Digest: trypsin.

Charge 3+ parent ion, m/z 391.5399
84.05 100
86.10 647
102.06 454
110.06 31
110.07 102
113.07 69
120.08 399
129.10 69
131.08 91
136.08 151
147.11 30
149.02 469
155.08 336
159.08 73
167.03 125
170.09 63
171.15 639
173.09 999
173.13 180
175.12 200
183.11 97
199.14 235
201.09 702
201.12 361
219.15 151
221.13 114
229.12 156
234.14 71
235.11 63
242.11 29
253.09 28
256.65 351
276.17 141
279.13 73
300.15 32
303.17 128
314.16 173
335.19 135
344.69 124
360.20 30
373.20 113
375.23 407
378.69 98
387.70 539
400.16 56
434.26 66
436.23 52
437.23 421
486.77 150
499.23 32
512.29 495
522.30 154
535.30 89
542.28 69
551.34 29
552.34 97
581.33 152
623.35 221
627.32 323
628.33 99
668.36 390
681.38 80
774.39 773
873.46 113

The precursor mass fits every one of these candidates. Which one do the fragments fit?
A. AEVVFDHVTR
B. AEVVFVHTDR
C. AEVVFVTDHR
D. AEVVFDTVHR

A.

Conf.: almost certain, 99%
Peak assignments:
175.12 → y1
276.17 → y2
375.23 → y3
512.29 → y4
256.65 → y4 2+
627.32 → y5
314.16 → y5 2+
774.39 → y6
387.70 → y6 2+
873.46 → y7
437.23 → y7 2+
486.77 → y8 2+
201.09 → b2
300.15 → b3
378.69 → y6-H2O 2+
542.28 → y9-H2O 2+
173.09 → a2
171.15 → int. VV-CO
173.13 → int. VT-CO
183.11 → int. VT-H2O
199.14 → int. VV
201.12 → int. VT
229.12 → int. EV
253.09 → int. DH
400.16 → int. FDH
499.23 → int. VFDH
84.05 → imm. E-H2O
102.06 → imm. E
110.07 → imm. H
120.08 → imm. F